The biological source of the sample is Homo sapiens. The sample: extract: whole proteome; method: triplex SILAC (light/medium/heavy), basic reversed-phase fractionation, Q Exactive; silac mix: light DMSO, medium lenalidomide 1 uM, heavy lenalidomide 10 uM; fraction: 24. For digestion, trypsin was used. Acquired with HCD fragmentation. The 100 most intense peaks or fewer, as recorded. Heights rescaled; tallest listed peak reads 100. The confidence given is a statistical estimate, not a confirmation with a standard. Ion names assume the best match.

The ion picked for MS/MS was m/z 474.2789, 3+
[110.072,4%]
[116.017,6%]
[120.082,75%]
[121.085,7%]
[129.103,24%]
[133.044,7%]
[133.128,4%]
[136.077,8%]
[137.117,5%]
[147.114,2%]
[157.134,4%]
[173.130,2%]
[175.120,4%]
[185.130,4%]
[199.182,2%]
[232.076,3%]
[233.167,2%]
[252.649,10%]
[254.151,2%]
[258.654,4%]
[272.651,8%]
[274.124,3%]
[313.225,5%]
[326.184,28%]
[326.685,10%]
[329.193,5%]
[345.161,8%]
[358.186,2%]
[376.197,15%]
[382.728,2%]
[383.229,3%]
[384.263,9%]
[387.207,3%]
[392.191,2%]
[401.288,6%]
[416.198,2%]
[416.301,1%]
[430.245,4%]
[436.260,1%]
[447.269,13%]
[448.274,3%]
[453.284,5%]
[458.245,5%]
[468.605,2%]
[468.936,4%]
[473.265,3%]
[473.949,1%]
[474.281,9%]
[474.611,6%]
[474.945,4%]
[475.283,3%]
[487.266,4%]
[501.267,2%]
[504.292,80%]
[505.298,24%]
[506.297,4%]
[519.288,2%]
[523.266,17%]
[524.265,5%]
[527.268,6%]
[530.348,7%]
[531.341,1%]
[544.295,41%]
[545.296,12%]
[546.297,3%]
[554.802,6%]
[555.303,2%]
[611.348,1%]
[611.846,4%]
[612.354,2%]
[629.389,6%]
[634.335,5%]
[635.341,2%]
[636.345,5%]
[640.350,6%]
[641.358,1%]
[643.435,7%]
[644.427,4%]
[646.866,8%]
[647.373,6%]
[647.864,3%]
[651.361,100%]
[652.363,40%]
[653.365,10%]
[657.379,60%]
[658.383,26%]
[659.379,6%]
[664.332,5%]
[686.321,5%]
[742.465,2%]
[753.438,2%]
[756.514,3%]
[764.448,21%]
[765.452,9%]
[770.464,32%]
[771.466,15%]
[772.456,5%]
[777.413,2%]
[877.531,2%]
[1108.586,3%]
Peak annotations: {"147.114": "y1 +K", "447.269": "y4 +GSR", "504.292": "y5 +G", "252.649": "y5++", "651.361": "y6 +F", "326.184": "y6++", "764.448": "y7 +L", "382.728": "y7++", "877.531": "y8 +L", "519.288": "y9++ +C[Carbamidomethyl]", "554.802": "y10++ +A", "611.348": "y11++ +I", "646.866": "y12++ +A", "313.225": "b3 +KAI", "384.263": "b4 +A", "544.295": "b5 +C[Carbamidomethyl]", "272.651": "b5++", "657.379": "b6 +L", "329.193": "b6++", "770.464": "b7 +L", "129.103": "y1-H2O", "430.245": "y4-NH3", "487.266": "y5-NH3", "634.335": "y6-NH3", "527.268": "b5-NH3", "640.350": "b6-NH3", "753.438": "b7-NH3", "629.389": "a6", "742.465": "a7", "468.605": "precursor-NH3+++", "157.134": "int AI-CO", "185.130": "int AI", "232.076": "int AC[Carbamidomethyl]", "274.124": "int C[Carbamidomethyl]L", "345.161": "int IAC[Carbamidomethyl]", "358.186": "int GGSR", "387.207": "int C[Carbamidomethyl]LL", "416.198": "int AIAC[Carbamidomethyl]", "458.245": "int IAC[Carbamidomethyl]L", "120.082": "F immonium", "133.044": "C(cam) immonium", "121.085": "F immonium isotope", "326.685": "y6++ isotope", "448.274": "y4 isotope", "505.298": "y5 isotope", "506.297": "y5 2nd isotope", "545.296": "b5 isotope", "546.297": "b5 2nd isotope", "555.303": "y10++ isotope", "635.341": "y6-NH3 isotope", "641.358": "b6-NH3 isotope", "647.373": "y12++ isotope", "652.363": "y6 isotope", "653.365": "y6 2nd isotope", "658.383": "b6 isotope", "765.452": "y7 isotope", "771.466": "b7 isotope"}
Matches: {"KAIAC[Carbamidomethyl]LLFGGSRK": 0.99}
Mods: carbamidomethylation on C5
Monoisotopic mass: 1419.8020 Da
Precursor mass error: +9.0 ppm
Matched intensity: 80%
Bond coverage: 10 of 12
Protein match: DNA replication licensing factor MCM5 (MCM5, P33992)
Residues: 351-363
Order not shown by the fragments: G10-R12